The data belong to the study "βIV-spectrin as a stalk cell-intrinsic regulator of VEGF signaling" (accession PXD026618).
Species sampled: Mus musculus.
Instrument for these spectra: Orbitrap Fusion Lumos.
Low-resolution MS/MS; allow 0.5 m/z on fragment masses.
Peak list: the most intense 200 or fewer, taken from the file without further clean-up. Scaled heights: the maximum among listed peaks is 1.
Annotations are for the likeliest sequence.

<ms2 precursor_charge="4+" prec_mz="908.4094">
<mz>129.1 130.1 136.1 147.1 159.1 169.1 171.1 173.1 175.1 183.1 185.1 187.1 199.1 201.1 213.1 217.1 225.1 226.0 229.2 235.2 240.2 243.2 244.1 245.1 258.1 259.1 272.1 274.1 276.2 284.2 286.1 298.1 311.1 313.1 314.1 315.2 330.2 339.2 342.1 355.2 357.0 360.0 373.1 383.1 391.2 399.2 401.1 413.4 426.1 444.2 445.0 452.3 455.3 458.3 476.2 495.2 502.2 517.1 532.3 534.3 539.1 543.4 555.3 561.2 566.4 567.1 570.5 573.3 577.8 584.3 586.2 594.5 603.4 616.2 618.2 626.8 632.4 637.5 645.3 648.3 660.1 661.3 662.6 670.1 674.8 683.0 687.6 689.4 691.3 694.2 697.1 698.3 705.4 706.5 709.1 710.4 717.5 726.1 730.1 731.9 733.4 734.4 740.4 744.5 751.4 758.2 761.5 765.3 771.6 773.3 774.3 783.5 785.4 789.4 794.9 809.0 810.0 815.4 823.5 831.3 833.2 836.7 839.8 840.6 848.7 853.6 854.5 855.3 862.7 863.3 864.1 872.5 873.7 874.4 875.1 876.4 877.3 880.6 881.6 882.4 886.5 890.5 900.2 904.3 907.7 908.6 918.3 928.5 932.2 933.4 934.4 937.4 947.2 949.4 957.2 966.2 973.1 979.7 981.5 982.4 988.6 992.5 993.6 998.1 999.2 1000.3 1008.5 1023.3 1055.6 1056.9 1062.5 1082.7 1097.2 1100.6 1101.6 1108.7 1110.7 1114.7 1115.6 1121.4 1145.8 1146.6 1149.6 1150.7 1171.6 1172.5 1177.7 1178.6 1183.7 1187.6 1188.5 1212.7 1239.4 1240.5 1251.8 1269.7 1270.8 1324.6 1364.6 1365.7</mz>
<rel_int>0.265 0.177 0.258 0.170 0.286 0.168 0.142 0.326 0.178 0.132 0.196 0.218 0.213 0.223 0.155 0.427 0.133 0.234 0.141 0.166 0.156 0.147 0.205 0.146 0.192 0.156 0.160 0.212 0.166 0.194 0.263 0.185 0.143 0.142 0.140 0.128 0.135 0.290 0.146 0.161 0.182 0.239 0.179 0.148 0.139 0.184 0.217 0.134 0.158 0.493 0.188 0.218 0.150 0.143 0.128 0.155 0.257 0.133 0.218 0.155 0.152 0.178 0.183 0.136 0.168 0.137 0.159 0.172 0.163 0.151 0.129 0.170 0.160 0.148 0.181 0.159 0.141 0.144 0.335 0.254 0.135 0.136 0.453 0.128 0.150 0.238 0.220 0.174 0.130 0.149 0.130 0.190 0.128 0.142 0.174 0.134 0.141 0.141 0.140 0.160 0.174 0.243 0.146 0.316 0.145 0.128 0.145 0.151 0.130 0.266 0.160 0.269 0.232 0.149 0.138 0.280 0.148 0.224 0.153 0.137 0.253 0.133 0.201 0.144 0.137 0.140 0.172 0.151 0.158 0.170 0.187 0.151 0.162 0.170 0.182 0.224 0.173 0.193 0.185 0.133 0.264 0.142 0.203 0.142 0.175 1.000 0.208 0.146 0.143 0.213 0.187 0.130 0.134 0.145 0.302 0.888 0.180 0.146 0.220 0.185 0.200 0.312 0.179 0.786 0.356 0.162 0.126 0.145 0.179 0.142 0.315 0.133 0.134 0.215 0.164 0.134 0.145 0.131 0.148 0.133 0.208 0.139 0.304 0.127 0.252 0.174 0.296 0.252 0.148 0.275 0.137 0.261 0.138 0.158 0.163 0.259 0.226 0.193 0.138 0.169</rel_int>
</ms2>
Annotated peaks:
ion	m/z
y1 +R	175.1
y2 +V	274.1
y4 +EE	532.3
y5 +I	645.3
y6 +V	744.5
y7 +A	815.4
y8 +I	928.5
y10 +GD	1100.6
y11 +S	1187.6
y17(2+)	949.4
y18(2+) +P	998.1
y19(2+) +D	1055.6
y21(2+) +PF	1177.7
y22(3+) +A	809.0
b2 +DG	173.1
b3 +L	286.1
b5 +DT	502.2
b21(2+)	1110.7
y26(3+) or b28-18(3+)	957.2
y10 iso1	1101.6
Candidate sequences:
1. DGLDTSSSSELNAPFDPHSM(ox)DSHSGDIAVIEEVR - 99%
PTMs: oxidation on M20
Formula: C150H232N42O61S
Calculated monoisotopic mass: 3629.6064 Da
Precursor error: +0.6 ppm
Cleavages seen: 18 of 33
Protein: General transcription factor 3C polypeptide 1 (Gtf3c1, Q8K284)
Position in protein: 552-585
Taxon: Mus musculus
Observed mass: 3629.608 Da